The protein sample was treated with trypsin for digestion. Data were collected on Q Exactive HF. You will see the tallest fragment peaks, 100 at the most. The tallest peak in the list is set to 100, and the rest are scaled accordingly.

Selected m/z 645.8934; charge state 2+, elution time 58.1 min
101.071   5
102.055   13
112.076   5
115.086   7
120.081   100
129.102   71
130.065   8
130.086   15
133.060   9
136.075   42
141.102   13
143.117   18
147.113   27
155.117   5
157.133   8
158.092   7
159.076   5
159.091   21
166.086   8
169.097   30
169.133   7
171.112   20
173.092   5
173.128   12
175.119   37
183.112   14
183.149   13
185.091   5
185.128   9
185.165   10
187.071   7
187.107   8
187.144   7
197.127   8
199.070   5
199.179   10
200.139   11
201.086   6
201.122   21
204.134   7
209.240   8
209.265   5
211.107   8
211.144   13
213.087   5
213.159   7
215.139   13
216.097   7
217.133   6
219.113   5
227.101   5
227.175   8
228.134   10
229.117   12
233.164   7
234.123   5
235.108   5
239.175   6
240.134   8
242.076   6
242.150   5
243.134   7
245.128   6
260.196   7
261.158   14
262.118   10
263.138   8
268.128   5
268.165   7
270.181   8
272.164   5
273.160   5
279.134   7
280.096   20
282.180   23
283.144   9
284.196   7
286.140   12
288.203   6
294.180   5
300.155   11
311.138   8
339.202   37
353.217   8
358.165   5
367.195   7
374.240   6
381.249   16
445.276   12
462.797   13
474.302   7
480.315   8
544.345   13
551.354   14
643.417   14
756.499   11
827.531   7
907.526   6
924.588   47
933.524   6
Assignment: [Gln->pyro-Glu]-QVGVPAIVVALNK (confidence 99%)
Elemental formula: C60H103N15O16; Theoretical neutral mass: 1289.7707 Da; Error: +1.2 ppm; Intensity explained: 27%; Bond coverage: 11 of 12; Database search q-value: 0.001; Precursor neutral mass: 1289.772 Da; Residues whose order the peaks leave open: Q1-V2
Peak annotations: 101.071 = imm Q; 129.102 = y1-18; 130.086 = y1-17; 147.113 = y1; 183.112 = a2; 211.107 = b2; 240.134 = a3; 261.158 = y2; 268.128 = b3; 339.202 = a4; 367.195 = b4; 374.240 = y3; 445.276 = y4; 462.797 = y9^2; 544.345 = y5; 643.417 = y6; 756.499 = y7; 827.531 = y8; 924.588 = y9